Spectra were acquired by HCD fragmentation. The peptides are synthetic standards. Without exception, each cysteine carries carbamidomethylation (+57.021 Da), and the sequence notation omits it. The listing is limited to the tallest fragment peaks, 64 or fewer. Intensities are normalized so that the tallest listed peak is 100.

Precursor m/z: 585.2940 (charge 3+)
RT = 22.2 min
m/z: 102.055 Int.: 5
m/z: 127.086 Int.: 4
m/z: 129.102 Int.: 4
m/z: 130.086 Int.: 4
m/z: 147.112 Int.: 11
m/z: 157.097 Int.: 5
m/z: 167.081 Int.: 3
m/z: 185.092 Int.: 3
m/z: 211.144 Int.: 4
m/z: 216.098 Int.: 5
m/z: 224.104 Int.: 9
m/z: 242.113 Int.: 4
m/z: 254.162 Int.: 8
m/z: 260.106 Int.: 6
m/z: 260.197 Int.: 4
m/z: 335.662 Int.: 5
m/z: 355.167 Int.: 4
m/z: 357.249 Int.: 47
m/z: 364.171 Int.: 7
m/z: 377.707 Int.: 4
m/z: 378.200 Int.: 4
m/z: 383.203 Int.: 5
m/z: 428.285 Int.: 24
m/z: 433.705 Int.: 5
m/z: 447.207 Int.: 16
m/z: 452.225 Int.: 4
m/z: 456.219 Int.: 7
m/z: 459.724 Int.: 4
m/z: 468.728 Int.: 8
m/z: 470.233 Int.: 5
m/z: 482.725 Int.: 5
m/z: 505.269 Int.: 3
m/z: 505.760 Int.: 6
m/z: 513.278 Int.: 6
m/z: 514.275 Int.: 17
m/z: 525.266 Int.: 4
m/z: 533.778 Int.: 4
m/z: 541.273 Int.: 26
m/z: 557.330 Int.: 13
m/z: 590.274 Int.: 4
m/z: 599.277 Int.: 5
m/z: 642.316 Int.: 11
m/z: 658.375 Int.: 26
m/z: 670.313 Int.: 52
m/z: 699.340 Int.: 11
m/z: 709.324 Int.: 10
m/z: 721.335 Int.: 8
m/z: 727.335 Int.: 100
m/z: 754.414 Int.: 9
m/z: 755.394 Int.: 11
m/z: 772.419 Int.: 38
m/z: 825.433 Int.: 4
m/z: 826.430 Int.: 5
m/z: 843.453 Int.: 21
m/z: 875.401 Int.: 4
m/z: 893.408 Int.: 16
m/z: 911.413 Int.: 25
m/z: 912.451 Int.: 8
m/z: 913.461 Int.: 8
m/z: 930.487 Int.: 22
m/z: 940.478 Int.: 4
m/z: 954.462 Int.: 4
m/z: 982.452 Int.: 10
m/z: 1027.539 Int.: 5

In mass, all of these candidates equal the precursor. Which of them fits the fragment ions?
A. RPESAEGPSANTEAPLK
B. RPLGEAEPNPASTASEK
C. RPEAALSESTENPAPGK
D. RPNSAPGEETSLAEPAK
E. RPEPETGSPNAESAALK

A

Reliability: near certain
Fragment assignments: 147.112 = y1, 260.197 = y2, 357.249 = y3, 428.285 = y4, 557.330 = y5, 658.375 = y6, 772.419 = y7, 843.453 = y8, 930.487 = y9, 1027.539 = y10, 514.275 = y10^2, 254.162 = b2, 383.203 = b3, 470.233 = b4, 541.273 = b5, 670.313 = b6, 335.662 = b6^2, 727.335 = b7, 364.171 = b7^2, 911.413 = b9, 456.219 = b9^2, 982.452 = b10, 599.277 = b12^2, 129.102 = y1-18, 130.086 = y1-17, 754.414 = y7-18, 755.394 = y7-17, 377.707 = y7-18^2, 378.200 = y7-17^2, 826.430 = y8-17, 913.461 = y9-17, 505.269 = y10-18^2, 505.760 = y10-17^2, 533.778 = y11-18^2, 452.225 = b4-18, 709.324 = b7-18, 355.167 = b7-18^2, 893.408 = b9-18, 447.207 = b9-18^2, 482.725 = b10-18^2, 590.274 = b12-18^2, 513.278 = a5, 642.316 = a6, 699.340 = a7, 954.462 = a10, 157.097 = internal-PS-28, 167.081 = internal-PS-18, 185.092 = internal-PS, 211.144 = internal-PL, 216.098 = internal-NT, 224.104 = internal-GPS-18, 242.113 = internal-GPS, 102.055 = immonium E